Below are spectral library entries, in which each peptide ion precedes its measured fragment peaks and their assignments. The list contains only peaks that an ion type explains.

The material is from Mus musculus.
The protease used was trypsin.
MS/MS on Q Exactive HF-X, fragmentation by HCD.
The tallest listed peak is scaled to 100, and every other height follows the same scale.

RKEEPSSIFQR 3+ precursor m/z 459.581
112.087  12 imm(R-NH3)
120.081  10 imm(F)
175.119  100 y_1
303.177  10 y_2
320.675  12 b_5++
355.186  7 b_6-H2O++
364.191  12 b_6++
396.236  7 b_3-H2O
450.247  76 y_3
453.578  12 prec-H2O+++
515.291  14 a_4
525.283  7 b_4-H2O
543.287  30 b_4
563.331  23 y_4
650.361  39 y_5
737.397  28 y_6
834.448  11 y_7
ID confidence: 99%

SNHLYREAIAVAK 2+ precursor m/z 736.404
110.072  18 imm(H)
129.103  66 y_1-H2O
130.087  19 y_1-NH3
136.076  15 imm(Y)
147.113  32 y_1
171.113  9 AV internal
218.150  59 y_2
317.218  20 y_3
339.142  13 b_3
388.255  16 y_4
486.236  33 b_8++
542.777  27 b_9++
578.299  100 b_10++
635.863  12 y_11++
727.396  11 prec-H2O++
1084.553  12 b_9
1155.581  31 b_10
1226.654  19 a_11
1254.645  28 b_11
ID confidence: 99%